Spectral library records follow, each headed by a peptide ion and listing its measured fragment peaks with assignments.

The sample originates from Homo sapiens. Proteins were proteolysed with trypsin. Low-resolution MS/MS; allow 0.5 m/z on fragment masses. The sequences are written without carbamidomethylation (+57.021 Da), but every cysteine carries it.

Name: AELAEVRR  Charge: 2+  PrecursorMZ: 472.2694
173.04 / 0.05 a2
175.03 / 0.19 y1
185.13 / 0.02
201.01 / 0.16 b2
215.58 / 0.03
271.24 / 0.03
313.46 / 0.03
314.21 / 0.10 b3
315.32 / 0.05
316.26 / 0.04
363.96 / 0.05
372.31 / 1.00 y6^2
373.32 / 0.10
385.41 / 0.04
430.33 / 0.18 y3
433.11 / 0.06
436.94 / 0.07 y7^2
450.73 / 0.05
454.36 / 0.27
455.34 / 0.08
463.15 / 0.18 parent-H2O^2
463.93 / 0.19
514.31 / 0.03 b5
542.35 / 0.10 y4-NH3
543.23 / 0.03 y4-NH3 13C
559.43 / 0.04 y4
569.35 / 0.04
612.54 / 0.02
613.38 / 0.16 b6
614.43 / 0.06 b6 13C
629.53 / 0.02
630.43 / 0.06 y5
631.54 / 0.03 y5 13C
726.48 / 0.11 y6-NH3
727.50 / 0.04 y6-NH3 13C
743.49 / 0.05 y6
769.42 / 0.17 b7
770.51 / 0.06 b7 13C
787.40 / 0.03
788.51 / 0.04
ID confidence: firm